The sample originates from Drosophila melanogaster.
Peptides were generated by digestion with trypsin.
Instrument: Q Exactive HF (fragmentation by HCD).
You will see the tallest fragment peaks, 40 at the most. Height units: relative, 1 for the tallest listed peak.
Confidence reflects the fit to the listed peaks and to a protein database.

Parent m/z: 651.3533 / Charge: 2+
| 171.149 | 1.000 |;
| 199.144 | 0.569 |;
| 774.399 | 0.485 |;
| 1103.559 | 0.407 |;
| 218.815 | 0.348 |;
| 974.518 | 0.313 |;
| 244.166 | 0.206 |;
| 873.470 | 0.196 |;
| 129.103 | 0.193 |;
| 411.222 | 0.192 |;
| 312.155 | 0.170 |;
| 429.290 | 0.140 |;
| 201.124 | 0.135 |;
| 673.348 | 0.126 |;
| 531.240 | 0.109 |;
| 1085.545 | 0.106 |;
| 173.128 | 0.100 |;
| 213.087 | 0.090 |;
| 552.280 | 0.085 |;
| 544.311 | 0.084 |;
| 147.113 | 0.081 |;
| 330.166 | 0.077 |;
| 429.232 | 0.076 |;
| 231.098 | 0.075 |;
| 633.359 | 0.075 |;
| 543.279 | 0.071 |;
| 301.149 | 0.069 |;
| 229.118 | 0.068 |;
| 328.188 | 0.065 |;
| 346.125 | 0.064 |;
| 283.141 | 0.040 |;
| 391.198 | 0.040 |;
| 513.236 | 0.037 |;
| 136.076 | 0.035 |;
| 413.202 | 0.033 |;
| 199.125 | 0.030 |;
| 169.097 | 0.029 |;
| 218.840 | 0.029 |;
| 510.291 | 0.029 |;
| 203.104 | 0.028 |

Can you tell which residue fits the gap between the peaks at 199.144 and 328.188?
gap=129.044; residue=glutamate (E); residue mass=129.043

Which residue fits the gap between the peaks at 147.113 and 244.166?
Gap of 97.053 observed, consistent with residue mass 97.053 for proline (P).

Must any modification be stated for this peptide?
No modifications to list.

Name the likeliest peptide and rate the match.
VVETVTEDGKPK
Confidence in the match: very high
Also possible: none

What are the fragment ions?
129.103 y1-H2O, 147.113 y1, 171.149 a2, 173.128 TV-CO internal, 199.144 b2, 201.124 TV internal, 203.104 ET-CO internal, 213.087 ET-H2O internal, 229.118 VE internal, 231.098 ET internal, 244.166 y2, 301.149 DGK internal, 312.155 VET-H2O internal, 328.188 b3, 330.166 VET internal, 346.125 TED internal, 411.222 b4-H2O, 429.232 b4, 510.291 b5-H2O, 543.279 y10-H2O++, 544.311 y5, 552.280 y10++, 673.348 y6, 774.399 y7, 873.470 y8, 974.518 y9, 1085.545 y10-H2O, 1103.559 y10

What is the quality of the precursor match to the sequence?
Theory gives m/z 651.3510; the error is then +3.5 ppm.

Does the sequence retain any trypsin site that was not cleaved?
There are none.